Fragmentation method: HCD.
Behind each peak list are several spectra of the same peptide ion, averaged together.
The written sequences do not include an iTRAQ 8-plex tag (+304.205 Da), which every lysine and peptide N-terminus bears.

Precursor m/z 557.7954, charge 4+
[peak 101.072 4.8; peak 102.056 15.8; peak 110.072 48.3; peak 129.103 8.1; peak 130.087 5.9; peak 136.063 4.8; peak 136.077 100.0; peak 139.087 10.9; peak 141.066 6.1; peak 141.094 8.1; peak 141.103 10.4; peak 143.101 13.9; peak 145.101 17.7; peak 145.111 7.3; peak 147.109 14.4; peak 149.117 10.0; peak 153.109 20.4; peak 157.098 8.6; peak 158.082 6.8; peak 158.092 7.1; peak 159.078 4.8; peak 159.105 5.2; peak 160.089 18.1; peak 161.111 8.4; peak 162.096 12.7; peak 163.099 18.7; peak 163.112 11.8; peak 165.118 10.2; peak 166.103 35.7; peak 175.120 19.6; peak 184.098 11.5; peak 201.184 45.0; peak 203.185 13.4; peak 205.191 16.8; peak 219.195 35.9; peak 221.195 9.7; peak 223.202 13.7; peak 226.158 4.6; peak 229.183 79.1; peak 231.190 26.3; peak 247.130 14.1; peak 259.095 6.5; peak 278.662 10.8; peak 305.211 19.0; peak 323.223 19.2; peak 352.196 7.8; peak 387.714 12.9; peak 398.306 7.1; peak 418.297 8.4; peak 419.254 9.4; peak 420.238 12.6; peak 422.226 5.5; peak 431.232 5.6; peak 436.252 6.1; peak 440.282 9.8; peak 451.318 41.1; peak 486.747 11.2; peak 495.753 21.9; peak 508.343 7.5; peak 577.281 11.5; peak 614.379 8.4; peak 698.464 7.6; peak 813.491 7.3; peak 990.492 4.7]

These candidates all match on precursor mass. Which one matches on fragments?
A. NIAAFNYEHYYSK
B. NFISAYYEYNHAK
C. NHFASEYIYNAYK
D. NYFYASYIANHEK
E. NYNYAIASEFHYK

C, i.e. NHFASEYIYNAYK.

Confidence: firm
Assignments: 102.056 is immonium E; 110.072 is immonium H; 136.077 is immonium Y; 226.158 is y1(2+); 278.662 is b2(2+); 305.211 is whole tag; 352.196 is b3(2+); 387.714 is b4(2+); 419.254 is b1; 422.226 is b5-H2O(2+); 431.232 is b5(2+); 451.318 is y1; 486.747 is b6-H2O(2+); 495.753 is b6(2+); 577.281 is b7(2+); 614.379 is y2; 990.492 is b6